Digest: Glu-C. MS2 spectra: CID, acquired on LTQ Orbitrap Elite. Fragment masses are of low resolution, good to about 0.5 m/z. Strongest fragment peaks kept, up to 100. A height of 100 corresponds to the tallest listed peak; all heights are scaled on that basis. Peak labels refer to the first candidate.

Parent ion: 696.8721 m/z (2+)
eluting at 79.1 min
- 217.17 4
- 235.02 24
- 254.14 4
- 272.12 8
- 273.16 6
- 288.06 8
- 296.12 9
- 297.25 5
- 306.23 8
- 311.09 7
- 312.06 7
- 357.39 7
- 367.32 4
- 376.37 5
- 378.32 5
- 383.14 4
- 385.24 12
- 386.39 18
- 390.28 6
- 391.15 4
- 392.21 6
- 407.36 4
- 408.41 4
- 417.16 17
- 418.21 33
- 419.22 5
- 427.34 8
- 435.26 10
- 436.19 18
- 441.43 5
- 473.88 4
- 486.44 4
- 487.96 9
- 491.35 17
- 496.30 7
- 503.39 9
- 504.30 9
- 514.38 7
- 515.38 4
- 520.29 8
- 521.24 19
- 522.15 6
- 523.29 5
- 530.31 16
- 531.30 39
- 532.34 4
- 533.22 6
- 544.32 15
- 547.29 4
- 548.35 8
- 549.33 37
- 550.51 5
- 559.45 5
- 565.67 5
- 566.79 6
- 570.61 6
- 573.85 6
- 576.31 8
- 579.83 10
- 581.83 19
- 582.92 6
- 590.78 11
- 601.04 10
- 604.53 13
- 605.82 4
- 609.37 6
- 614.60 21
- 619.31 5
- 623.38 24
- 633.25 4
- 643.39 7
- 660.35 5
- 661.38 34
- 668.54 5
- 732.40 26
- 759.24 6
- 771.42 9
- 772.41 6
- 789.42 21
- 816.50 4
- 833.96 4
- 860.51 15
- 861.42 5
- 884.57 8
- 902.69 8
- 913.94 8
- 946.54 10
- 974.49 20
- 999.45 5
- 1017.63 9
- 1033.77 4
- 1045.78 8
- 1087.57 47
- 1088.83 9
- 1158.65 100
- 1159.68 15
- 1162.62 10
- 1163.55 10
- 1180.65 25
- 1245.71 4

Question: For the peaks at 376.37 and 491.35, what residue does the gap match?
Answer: Observed 114.98, residue mass 115.03, matched to aspartate (D).

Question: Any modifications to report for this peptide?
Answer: No, there is none to report.

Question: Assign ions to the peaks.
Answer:
* 235.02 = y2
* 306.23 = y3
* 533.22 = y5
* 661.38 = y6
* 789.42 = y7
* 1017.63 = y9
* 1180.65 = y10
* 590.78 = y10 2+
* 376.37 = b3
* 491.35 = b4
* 604.53 = b5
* 732.40 = b6
* 860.51 = b7
* 974.49 = b8
* 487.96 = b8 2+
* 1087.57 = b9
* 1158.65 = b10
* 1245.71 = b11
* 623.38 = b11 2+
* 217.17 = y2-H2O
* 288.06 = y3-H2O
* 643.39 = y6-H2O
* 771.42 = y7-H2O
* 884.57 = y8-H2O
* 999.45 = y9-H2O
* 1162.62 = y10-H2O
* 1163.55 = y10-NH3
* 576.31 = a5
* 861.42 = b7 M+1
* 1159.68 = b10 M+1

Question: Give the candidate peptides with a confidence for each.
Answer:
- IVYDLQKNLASE - 0.99

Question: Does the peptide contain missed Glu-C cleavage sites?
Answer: No missed cleavages.

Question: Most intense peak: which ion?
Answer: The peak at m/z 1158.65 is assigned to b10, which represents the first 10 residues (IVYDLQKNLA), charge 1+.